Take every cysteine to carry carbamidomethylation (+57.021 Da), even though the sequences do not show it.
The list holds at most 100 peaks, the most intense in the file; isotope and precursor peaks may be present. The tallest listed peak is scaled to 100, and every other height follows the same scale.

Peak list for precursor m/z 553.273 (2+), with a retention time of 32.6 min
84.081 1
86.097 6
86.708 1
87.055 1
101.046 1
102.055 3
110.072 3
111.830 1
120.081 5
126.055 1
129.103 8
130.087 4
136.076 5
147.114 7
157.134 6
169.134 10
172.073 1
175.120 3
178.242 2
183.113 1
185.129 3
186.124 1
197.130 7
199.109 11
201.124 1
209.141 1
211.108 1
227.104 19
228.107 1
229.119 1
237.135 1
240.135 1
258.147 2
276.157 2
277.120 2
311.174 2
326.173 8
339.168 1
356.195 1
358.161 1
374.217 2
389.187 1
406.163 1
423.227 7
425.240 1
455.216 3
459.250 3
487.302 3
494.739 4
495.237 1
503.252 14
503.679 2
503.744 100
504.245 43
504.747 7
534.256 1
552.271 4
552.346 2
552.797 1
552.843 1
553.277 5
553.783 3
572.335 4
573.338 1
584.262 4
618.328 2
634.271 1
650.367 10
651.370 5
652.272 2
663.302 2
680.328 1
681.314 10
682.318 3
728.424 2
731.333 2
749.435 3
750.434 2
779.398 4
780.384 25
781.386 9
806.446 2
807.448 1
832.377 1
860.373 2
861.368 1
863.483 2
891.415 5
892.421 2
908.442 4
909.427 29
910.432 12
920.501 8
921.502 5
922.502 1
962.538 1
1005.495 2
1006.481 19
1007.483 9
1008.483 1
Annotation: 147.114 = y1, 276.157 = y2, 423.227 = y3, 681.314 = y5, 780.384 = y6, 909.427 = y7, 455.216 = y7++, 1006.481 = y8, 503.744 = y8++, 197.130 = b2, 326.173 = b3, 425.240 = b4, 129.103 = y1-H2O, 130.087 = y1-NH3, 258.147 = y2-H2O, 534.256 = y4-H2O, 663.302 = y5-H2O, 891.415 = y7-H2O, 494.739 = y8-H2O++, 169.134 = a2, 553.277 = precursor++, 199.109 = internal PE-CO, 201.124 = internal EV-CO, 211.108 = internal EV-H2O, 227.104 = internal PE, 229.119 = internal EV, 277.120 = internal Q(+0.98)F, 358.161 = internal EVE, 406.163 = internal EQ(+0.98)F, 584.262 = internal PEVEQ(+0.98), 731.333 = internal PEVEQ(+0.98)F, 84.081 = immonium K-NH3, 102.055 = immonium E, 120.081 = immonium F, 228.107 = internal PE isotope, 495.237 = y8-H2O++ isotope, 504.245 = y8++ isotope, 504.747 = y8++ 2nd isotope, 553.783 = precursor++ isotope, 682.318 = y5 isotope, 781.386 = y6 isotope, 892.421 = y7-H2O isotope, 910.432 = y7 isotope, 1007.483 = y8 isotope, 1008.483 = y8 2nd isotope
First choice: VPEVEQ(+0.98)FEK
Certainty: 95%
Modified residues: deamidation on Q6; Elemental formula: C50H76N10O18; Matched intensity: 74%; Bond coverage: 7 of 8; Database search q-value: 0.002; Measured neutral mass: 1104.531 Da; Order not fixed by the main ion series: E5-Q6

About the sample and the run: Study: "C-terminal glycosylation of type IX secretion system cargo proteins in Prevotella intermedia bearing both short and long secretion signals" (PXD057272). Sample from Prevotella intermedia ATCC 25611 = DSM 20706. Sample conditions: strain: ATCC 25611; medium: brain-heart infusion and tryptic soy broth with hemin, vitamin K and cysteine; time: 24 h growth. The protease here was trypsin. Instrument = Orbitrap Fusion Lumos; fragmentation = HCD.